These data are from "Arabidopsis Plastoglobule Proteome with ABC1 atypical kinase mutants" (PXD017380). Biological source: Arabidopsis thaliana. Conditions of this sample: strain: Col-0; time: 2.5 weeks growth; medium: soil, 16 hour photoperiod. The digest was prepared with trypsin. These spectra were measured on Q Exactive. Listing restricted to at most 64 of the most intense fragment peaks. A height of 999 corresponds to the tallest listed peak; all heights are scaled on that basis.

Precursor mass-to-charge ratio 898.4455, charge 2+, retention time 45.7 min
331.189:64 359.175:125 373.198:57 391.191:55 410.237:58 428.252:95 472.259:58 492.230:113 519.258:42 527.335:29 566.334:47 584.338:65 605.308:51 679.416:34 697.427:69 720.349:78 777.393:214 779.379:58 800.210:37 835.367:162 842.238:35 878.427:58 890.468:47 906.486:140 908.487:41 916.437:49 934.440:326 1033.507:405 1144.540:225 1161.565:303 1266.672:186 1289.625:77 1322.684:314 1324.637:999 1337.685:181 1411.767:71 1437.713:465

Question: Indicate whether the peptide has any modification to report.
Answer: No reportable modification.

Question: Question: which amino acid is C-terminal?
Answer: Lysine (K).

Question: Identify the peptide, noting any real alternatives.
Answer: AVGMLYQVVDDITEDK
Estimated confidence: high

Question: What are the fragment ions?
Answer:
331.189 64 n/a
359.175 125 b(4)
373.198 57 n/a
391.191 55 n/a
410.237 58 n/a
428.252 95 n/a
472.259 58 b(5)
492.230 113 y(4)
519.258 42 n/a
527.335 29 n/a
566.334 47 n/a
584.338 65 n/a
605.308 51 y(5)
679.416 34 n/a
697.427 69 n/a
720.349 78 y(6)
777.393 214 n/a
779.379 58 n/a
800.210 37 n/a
835.367 162 y(7)
842.238 35 n/a
878.427 58 n/a
890.468 47 n/a
906.486 140 n/a
908.487 41 n/a
916.437 49 y(8)-H2O
934.440 326 y(8)
1033.507 405 y(9)
1144.540 225 y(10)-NH3
1161.565 303 y(10)
1266.672 186 n/a
1289.625 77 n/a
1322.684 314 n/a
1324.637 999 y(11)
1337.685 181 n/a
1411.767 71 n/a
1437.713 465 y(12)